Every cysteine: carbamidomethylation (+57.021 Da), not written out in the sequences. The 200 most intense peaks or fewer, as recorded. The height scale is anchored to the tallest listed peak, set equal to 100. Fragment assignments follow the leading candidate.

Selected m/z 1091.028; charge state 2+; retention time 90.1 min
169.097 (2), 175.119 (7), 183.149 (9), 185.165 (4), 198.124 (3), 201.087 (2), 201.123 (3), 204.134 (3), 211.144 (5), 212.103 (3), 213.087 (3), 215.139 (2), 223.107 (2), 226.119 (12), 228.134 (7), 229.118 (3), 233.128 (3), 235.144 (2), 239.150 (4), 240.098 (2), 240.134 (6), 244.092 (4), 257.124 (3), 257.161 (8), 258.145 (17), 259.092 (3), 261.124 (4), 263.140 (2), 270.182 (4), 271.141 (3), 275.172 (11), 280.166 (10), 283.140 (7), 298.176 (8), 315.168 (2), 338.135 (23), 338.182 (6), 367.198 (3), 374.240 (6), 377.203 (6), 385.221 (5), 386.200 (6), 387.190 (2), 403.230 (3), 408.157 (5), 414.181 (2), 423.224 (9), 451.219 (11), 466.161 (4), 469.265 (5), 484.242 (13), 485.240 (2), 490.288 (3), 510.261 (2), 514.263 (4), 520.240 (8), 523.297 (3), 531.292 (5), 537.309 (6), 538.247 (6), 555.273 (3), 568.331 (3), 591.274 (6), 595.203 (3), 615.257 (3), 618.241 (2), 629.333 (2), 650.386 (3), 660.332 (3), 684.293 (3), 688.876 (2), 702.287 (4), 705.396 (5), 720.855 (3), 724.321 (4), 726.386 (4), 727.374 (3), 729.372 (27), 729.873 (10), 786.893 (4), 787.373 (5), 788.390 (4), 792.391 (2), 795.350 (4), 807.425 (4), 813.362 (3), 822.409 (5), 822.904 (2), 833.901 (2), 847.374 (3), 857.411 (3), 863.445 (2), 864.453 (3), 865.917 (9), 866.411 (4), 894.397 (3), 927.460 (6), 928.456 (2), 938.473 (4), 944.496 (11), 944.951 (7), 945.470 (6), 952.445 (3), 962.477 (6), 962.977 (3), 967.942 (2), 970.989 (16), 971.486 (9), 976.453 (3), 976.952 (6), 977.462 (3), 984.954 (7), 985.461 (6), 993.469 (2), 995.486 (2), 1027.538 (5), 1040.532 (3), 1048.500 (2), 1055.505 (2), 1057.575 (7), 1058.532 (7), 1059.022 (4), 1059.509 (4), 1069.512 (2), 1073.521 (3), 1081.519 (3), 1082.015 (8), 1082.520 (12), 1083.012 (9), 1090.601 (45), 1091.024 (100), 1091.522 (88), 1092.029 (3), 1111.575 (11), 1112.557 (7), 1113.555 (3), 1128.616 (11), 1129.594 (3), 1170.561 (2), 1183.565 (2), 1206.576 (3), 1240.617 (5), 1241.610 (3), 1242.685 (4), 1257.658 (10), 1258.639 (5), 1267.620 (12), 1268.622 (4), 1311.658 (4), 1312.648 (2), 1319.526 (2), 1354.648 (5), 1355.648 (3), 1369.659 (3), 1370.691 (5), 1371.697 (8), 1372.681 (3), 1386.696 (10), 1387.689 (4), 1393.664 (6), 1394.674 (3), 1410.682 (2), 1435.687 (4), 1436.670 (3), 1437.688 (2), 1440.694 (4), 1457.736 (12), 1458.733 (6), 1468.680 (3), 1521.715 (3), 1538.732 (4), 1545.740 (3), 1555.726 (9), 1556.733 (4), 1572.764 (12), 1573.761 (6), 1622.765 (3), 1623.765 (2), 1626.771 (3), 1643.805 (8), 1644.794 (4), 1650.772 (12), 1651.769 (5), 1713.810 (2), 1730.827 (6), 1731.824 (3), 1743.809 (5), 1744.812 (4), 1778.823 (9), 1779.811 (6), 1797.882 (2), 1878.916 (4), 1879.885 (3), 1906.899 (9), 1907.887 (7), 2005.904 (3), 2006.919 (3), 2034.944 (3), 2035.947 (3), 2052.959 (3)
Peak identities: 1091.024 [precursor^2+], 1091.522 [precursor^2+ 13C], 729.372 [y12^2+], 338.135 [b3], 258.145 [y2-NH3], 970.989 [y17^2+], 484.242 [int(PLSAD)], 1572.764 [y13], 1457.736 [y12], 1650.772 [b15], 1082.520 [precursor-NH3^2+], 1111.575 [y9-NH3], 944.496 [y7], 451.219 [b4], 275.172 [y2], 1128.616 [y9], 280.166 [int(PLS-H2O)], 729.873 [y12^2+ 13C], 1257.658 [y10], 1386.696 [y11], 1555.726 [y13-NH3], 865.917 [y15^2+], 183.149 [int(PL-CO)], 1083.012 [precursor-NH3^2+ 13C], 1778.823 [b16], 1906.899 [b17], 423.224 [a4], 971.486 [y17^2+ 13C], 1643.805 [y14], 257.161 [y2-H2O], 298.176 [int(PLS)], 1082.015 [precursor-H2O^2+], 520.240 [b5-H2O], 944.951 [b17-H2O^2+], 1057.575 [y8], 1907.887 [b17 13C], 1393.664 [b13], 962.477 [y17-NH3^2+], 1573.761 [y13 13C], 1730.827 [y15], 927.460 [y7-NH3], 1458.733 [y12 13C], 591.274 [b6-H2O], 386.200 [y3-NH3], 538.247 [b5], 385.221 [y3-H2O], 211.144 [int(PL)], 1651.769 [b15 13C], 531.292 [y4], 822.409 [y14^2+], 1240.617 [y10-NH3], 866.411 [y15^2+ 13C], 795.350 [b8], 1440.694 [y12-NH3], 1644.794 [y14 13C], 514.263 [y4-NH3], 724.321 [b7], 786.893 [y13^2+], 788.390 [y6], 1556.733 [y13-NH3 13C], 1387.689 [y11 13C], 1241.610 [y10-NH3 13C], 1521.715 [b14], 1626.771 [y14-NH3], 213.087 [a2], 403.230 [y3], 259.092 [int(EE)], 201.123 [int(LS)], 257.124 [int(QQ)], 2034.944 [b18], 1731.824 [y15 13C], 1369.659 [y11-NH3], 720.855 [y12-NH3^2+], 2035.947 [b18 13C], 2052.959 [y18-NH3], 1092.029 [precursor^2+ 13C2], 1394.674 [b13 13C], 857.411 [y15-NH3^2+], 1622.765 [a15], 962.977 [y17-NH3^2+ 13C], 660.332 [y5], 629.333 [y10^2+], 822.904 [y14^2+ 13C], 387.190 [int(LSAD)], 1623.765 [a15 13C], 1713.810 [y15-NH3], 928.456 [y7-NH3 13C], 201.087 [int(AE)]
Interpretation: (-17.03)-QEPLSADAEEALRQEQQQK [confident]
Calculated monoisotopic mass: 2180.0346 Da
Intensity explained: 62%
Backbone bonds with an ion: 17 of 18
Protein's organism: Mus musculus
Measured neutral mass: 2180.041 Da

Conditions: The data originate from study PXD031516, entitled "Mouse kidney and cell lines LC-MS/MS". Sample source (organism): Mus musculus. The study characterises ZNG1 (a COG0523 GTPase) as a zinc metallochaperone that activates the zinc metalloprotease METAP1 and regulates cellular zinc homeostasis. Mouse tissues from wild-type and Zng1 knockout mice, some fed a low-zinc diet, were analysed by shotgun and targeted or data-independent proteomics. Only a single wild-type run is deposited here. Sample details: genotype: wild type. Proteins were digested with trypsin. Fragmentation type: HCD.